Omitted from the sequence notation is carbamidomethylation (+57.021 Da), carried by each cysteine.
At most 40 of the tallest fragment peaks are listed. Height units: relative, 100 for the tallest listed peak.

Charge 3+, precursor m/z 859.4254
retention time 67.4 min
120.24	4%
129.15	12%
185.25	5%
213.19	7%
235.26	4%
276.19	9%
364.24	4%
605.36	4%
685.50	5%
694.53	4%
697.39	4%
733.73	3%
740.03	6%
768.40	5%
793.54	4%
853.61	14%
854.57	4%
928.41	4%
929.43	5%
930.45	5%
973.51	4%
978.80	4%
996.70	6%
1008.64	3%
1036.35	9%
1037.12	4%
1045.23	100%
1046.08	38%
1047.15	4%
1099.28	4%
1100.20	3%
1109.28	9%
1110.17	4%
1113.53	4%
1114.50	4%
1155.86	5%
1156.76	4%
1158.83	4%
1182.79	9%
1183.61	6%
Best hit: VLFKPGTTEVQELALCYGGMANR, carrying a sodium ion in place of a proton (+21.982 Da) at an undetermined site (tentative)
Observed mass: 2575.254 Da
Peaks accounted for:
605.36 y6
928.41 y8
996.70 y18(2+)
1045.23 y19(2+)
1182.79 y21(2+)
213.19 b2
973.51 b9
793.54 y14-18(2+)
185.25 a2
1036.35 y19-18(2+) or y19-17(2+)
1109.28 y20(2+) or b20(2+)
853.61 parent-18(3+)
120.24 immonium F

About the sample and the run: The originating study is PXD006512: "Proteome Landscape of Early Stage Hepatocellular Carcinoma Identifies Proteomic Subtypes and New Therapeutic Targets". The analysed material came from Homo sapiens. Peptides were generated by digestion with trypsin. The mass spectrometer used was Orbitrap Fusion, with HCD as the fragmentation method. Expect fragment mass errors of up to 0.5 m/z.